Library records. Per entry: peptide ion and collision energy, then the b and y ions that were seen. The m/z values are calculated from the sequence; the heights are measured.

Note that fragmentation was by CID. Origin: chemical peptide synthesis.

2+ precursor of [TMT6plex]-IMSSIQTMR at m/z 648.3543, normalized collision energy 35
<pre>
1121.590 170 b8
990.549 290 b7
953.454 999 y8
889.501 380 b6
822.414 390 y7
761.443 360 b5
735.382 140 y6
561.327 210 b3
535.266 90 y4
474.295 270 b2
407.207 50 y3
343.254 450 b1
306.159 40 y2
</pre>

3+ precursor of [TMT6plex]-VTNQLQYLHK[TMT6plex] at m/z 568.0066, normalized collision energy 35
<pre>
1189.678 100 b8
1076.594 110 b7
917.541 50 y5
913.530 250 b6
789.482 240 y4
785.472 210 b5
687.391 60 y9^2+
672.388 559 b4
663.872 110 b9^2+
636.867 20 y8^2+
626.419 280 y3
579.845 20 y7^2+
544.329 100 b3
515.816 70 y6^2+
513.335 999 y2
459.274 40 y5^2+
430.286 50 b2
395.245 120 y4^2+
376.276 500 y1
329.239 50 b1
313.713 100 y3^2+
257.171 290 y2^2+
</pre>

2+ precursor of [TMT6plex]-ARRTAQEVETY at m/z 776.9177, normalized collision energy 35
<pre>
1096.527 60 y9
714.457 20 b4
686.381 569 b10^2+
640.282 40 y5
635.857 999 b9^2+
626.818 60 y10^2+
613.410 170 b3
571.336 210 b8^2+
548.767 60 y9^2+
521.801 569 b7^2+
511.240 10 y4
457.308 150 b2
412.171 20 y3
393.251 10 b5^2+
301.207 20 b1
283.129 40 y2
</pre>

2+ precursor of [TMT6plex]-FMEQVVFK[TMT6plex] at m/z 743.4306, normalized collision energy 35
<pre>
1110.586 519 b7
1109.623 619 y7
978.582 390 y6
963.517 709 b6
864.449 859 b5
849.540 519 y5
765.380 659 b4
721.481 729 y4
637.322 829 b3
622.413 999 y3
523.344 949 y2
508.279 360 b2
489.795 70 y6^2+
377.239 589 b1
376.276 609 y1
</pre>

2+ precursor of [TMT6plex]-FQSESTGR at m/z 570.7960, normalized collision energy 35
<pre>
966.473 90 b7
909.452 60 b6
808.404 60 b5
764.353 110 y7
721.372 270 b4
636.295 80 y6
592.329 50 b3
549.263 999 y5
505.297 110 b2
420.220 200 y4
382.680 10 y7^2+
377.239 100 b1
333.188 20 y3
232.140 10 y2
175.119 50 y1
</pre>

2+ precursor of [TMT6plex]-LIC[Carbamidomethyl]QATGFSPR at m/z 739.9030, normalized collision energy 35
<pre>
1304.687 70 b10
1207.634 370 b9
1136.552 939 y10
1120.602 330 b8
1023.468 999 y9
973.534 210 b7
916.512 240 b6
863.437 250 y8
815.465 310 b5
744.428 150 b4
735.378 20 y7
664.341 230 y6
616.369 350 b3
568.779 70 y10^2+
563.294 200 y5
506.272 40 y4
456.338 519 b2
359.204 70 y3
343.254 719 b1
272.172 80 y2
</pre>

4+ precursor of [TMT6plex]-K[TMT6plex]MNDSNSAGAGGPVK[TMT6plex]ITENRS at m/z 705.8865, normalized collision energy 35
<pre>
1434.741 33 b10
1329.769 17 y10
1272.747 33 y9
1235.645 33 b7
1158.651 17 b17^2+
1148.613 33 b6
1117.555 50 y20^2+
1108.127 17 b16^2+
1076.626 33 y7
1052.035 50 y19^2+
1034.570 33 b5
995.014 33 y18^2+
947.538 67 b4
937.500 882 y17^2+
905.832 33 b20^3+
893.984 117 y16^2+
872.956 67 b14^2+
853.798 100 b19^3+
836.963 233 y15^2+
832.512 50 b3
823.422 33 b13^2+
815.784 549 b18^3+
793.447 400 y14^2+
774.896 283 b12^2+
772.770 133 b17^3+
757.928 716 y13^2+
746.385 200 b11^2+
745.373 50 y20^3+
739.087 250 b16^3+
729.417 183 y12^2+
719.368 200 y6
718.469 266 b2
693.899 233 y11^2+
682.356 599 b9^2+
665.388 416 y10^2+
663.678 100 y18^3+
653.845 733 b8^2+
636.877 117 y9^2+
625.336 67 y17^3+
618.326 416 b7^2+
606.284 166 y5
596.325 83 y16^3+
588.351 67 y8^2+
587.428 83 b1
574.810 383 b6^2+
538.817 67 y7^2+
529.300 50 y14^3+
517.789 100 b5^2+
505.237 50 y4
486.614 33 y12^3+
474.273 999 b4^2+
462.935 67 y11^3+
443.928 17 y10^3+
424.921 83 y9^3+
416.759 83 b3^2+
376.194 316 y3
360.188 33 y6^2+
359.738 67 b2^2+
294.218 50 b1^2+
</pre>

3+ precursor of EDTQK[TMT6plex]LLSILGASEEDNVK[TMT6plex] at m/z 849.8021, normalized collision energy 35
<pre>
1498.868 37 b12
1427.831 19 b11
1370.809 74 b10
1290.674 74 y10
1257.725 55 b9
1209.678 19 y18^2+
1177.590 314 y9
1144.641 55 b8
1120.568 92 y8
1101.641 37 y16^2+
1086.565 999 b18^2+
1057.609 92 b7
1049.531 259 y7
1037.612 148 y15^2+
1037.031 111 b17^2+
980.010 130 b16^2+
962.499 259 y6
944.525 92 b6
922.496 166 b15^2+
858.983 37 y14^2+
857.975 37 b14^2+
833.457 518 y5
831.441 333 b5
802.441 111 y13^2+
793.454 92 b13^2+
749.938 278 b12^2+
745.899 55 y12^2+
714.419 185 b11^2+
704.414 259 y4
702.383 92 y11^2+
685.908 148 b10^2+
645.841 74 y10^2+
629.366 148 b9^2+
589.387 278 y3
572.824 92 b8^2+
560.788 222 y8^2+
529.308 37 b7^2+
525.269 37 y7^2+
475.344 130 y2
474.183 37 b4
472.766 74 b6^2+
417.232 19 y5^2+
416.224 19 b5^2+
376.276 518 y1
</pre>

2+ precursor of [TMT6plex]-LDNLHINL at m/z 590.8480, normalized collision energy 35
<pre>
935.551 80 b6
822.467 240 b5
723.415 20 y6
685.408 370 b4
572.324 60 b3
525.301 440 b7^2+
496.288 40 y4
468.279 529 b6^2+
458.281 60 b2
411.737 999 b5^2+
359.229 30 y3
343.254 10 b1
246.145 30 y2
</pre>

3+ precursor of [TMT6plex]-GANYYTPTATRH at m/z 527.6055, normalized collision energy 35
<pre>
899.446 420 b6
798.398 310 b5
783.411 180 y7
713.370 240 b11^2+
682.363 999 y6
635.335 529 b4
585.310 180 y5
484.263 160 y4
473.741 50 y8^2+
472.272 100 b3
413.226 80 y3
392.209 160 y7^2+
341.685 619 y6^2+
312.178 20 y2
293.159 20 y5^2+
242.635 10 y4^2+
156.077 10 y1
</pre>

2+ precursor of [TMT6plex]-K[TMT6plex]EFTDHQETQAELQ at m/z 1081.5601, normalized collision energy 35
<pre>
1575.692 30 y13
1574.822 10 b9
1473.774 50 b8
1446.650 30 y12
1344.731 40 b7
1299.581 20 y11
1216.673 80 b6
1198.533 20 y10
1008.526 649 b13^2+
964.587 70 b4
951.984 999 b12^2+
946.448 10 y8
887.462 290 b11^2+
863.539 70 b3
851.944 160 b10^2+
818.389 30 y7
787.914 60 b9^2+
737.391 120 b8^2+
723.828 30 y12^2+
716.471 70 b2
689.346 20 y6
672.869 80 b7^2+
588.299 10 y5
587.428 80 b1
542.257 10 y9^2+
</pre>

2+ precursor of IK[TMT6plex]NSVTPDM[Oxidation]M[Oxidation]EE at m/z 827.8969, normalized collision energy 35
<pre>
1231.655 40 b9
1184.445 60 y10
1084.620 60 b8
1070.402 20 y9
983.370 20 y8
969.593 10 b7
884.301 569 y7
872.540 999 b6
783.254 899 y6
771.493 719 b5
754.370 220 b11^2+
689.849 70 b10^2+
686.201 20 y5
672.424 60 b4
585.392 30 b3
571.174 50 y4
471.349 40 b2
424.138 30 y3
</pre>

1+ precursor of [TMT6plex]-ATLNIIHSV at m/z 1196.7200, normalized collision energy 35
<pre>
1079.641 380 b8
992.609 559 b7
896.520 40 y8
855.550 999 b6
795.472 20 y7
742.466 679 b5
682.388 20 y6
629.382 410 b4
515.339 60 b3
402.255 20 b2
</pre>

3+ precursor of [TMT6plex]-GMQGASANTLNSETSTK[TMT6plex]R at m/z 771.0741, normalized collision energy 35
<pre>
1490.711 210 b13
1479.797 26 y11
1365.754 79 y10
1274.636 105 b11
1264.706 158 y9
1160.593 210 b10
1151.622 394 y8
1069.052 973 b17^2+
1047.509 447 b9
1037.579 342 y7
1013.015 394 y17^2+
950.547 237 y6
947.495 552 y16^2+
946.461 394 b8
883.466 920 y15^2+
854.955 184 y14^2+
832.418 447 b7
821.504 315 y5
819.436 394 y13^2+
775.920 53 y12^2+
761.381 999 b6
740.402 657 y11^2+
720.457 473 y4
683.380 237 y10^2+
674.349 683 b5
633.424 368 y3
603.312 289 b4
576.315 263 y8^2+
546.291 394 b3
532.377 79 y2
519.293 158 y7^2+
475.777 158 y6^2+
418.232 315 b2
411.256 631 y5^2+
360.732 26 y4^2+
317.216 26 y3^2+
287.192 184 b1
266.692 26 y2^2+
</pre>